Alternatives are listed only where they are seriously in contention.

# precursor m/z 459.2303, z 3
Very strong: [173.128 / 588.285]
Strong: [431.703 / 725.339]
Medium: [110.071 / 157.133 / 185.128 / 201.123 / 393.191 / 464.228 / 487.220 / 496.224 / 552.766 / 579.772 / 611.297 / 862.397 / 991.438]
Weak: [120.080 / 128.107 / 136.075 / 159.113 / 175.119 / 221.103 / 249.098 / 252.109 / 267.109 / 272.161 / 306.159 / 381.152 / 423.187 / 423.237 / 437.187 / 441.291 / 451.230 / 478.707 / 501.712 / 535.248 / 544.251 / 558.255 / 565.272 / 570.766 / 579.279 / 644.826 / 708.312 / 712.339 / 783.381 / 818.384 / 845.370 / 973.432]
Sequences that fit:
1. SLALEHNFASMR | confident
Elemental formula: C59H94N18O18S
Theoretical neutral mass: 1374.6714 Da
Error: -1.7 ppm
Backbone bonds with an ion: 11 of 11
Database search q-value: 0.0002
Explained peaks: 110.071 imm H; 120.080 imm F; 157.133 int(LA-CO); 173.128 a2; 175.119 y1; 185.128 int(LA); 201.123 b2; 249.098 int(EH-H2O); 252.109 int(HN); 267.109 int(EH); 272.161 b3; 306.159 y2; 381.152 int(EHN); 393.191 y3; 423.187 y7-NH3++; 431.703 y7++; 437.187 int(FASM); 451.230 int(ALEH); 464.228 y4; 487.220 y8-H2O++; 496.224 y8++; 544.251 y9-NH3++; 552.766 y9++; 579.279 y10-H2O++; 579.772 y10-NH3++; 588.285 y10++; 611.297 y5; 644.826 y11++; 708.312 y6-NH3; 725.339 y6; 845.370 y7-NH3; 862.397 y7; 973.432 y8-H2O; 991.438 y8

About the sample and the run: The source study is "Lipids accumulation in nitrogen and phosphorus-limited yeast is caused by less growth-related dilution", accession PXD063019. The study covers Yarrowia lipolytica and Rhodotorula toruloides. Sample details: strain: IFO0880; material: cells; method: label-free data-dependent acquisition, Orbitrap Fusion Lumos. The sample was digested using trypsin. Precursors were fragmented using HCD.